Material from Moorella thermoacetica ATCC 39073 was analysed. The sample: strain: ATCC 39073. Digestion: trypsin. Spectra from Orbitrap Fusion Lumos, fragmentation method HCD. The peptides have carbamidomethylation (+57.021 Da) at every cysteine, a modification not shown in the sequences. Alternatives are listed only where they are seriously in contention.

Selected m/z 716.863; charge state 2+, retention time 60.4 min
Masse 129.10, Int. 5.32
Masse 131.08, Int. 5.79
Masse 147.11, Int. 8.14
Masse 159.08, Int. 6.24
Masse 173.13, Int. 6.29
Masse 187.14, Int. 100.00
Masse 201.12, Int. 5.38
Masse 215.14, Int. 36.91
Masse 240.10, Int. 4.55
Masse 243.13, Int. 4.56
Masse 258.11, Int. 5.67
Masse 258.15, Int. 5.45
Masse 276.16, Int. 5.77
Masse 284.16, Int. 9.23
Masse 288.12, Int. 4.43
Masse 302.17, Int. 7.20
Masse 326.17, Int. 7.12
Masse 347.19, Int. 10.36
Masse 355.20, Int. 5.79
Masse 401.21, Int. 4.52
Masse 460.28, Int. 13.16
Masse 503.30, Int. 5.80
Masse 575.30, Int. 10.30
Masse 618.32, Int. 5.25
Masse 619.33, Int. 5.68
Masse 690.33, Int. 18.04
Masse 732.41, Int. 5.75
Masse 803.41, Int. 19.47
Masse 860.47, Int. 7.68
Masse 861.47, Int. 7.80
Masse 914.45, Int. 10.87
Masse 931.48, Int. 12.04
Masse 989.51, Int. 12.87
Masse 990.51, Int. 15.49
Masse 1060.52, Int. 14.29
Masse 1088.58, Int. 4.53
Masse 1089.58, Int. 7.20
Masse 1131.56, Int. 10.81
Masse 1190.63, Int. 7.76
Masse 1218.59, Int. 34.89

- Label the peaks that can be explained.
  y1 +K at 147.11, y2 +E at 276.16, y3 +A at 347.19, y4 +L at 460.28, y5 +D at 575.30, y6 +D at 690.33, y7 +L at 803.41, y8 +Q at 931.48, y9 +E at 1060.52, y10 +A at 1131.56, y11 +S at 1218.59, b2 +TL at 215.14, b3 +S at 302.17, y1-H2O at 129.10, y2-H2O at 258.15, y8-NH3 at 914.45, b3-H2O at 284.16, b4-H2O at 355.20, a2 at 187.14, internal-SA-CO at 131.08, internal-SA at 159.08, internal-LS-CO at 173.13, internal-LS at 201.12, internal-EQ-H2O at 240.10, internal-EQ at 258.11, internal-SAE at 288.12

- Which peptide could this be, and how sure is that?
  {"TLSAEQLDDLAEK": "confident, 99%"}

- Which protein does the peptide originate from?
  Transposase (Moth_0681, Q2RKN5), residues 274 to 286.

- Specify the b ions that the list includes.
  b2 and b3.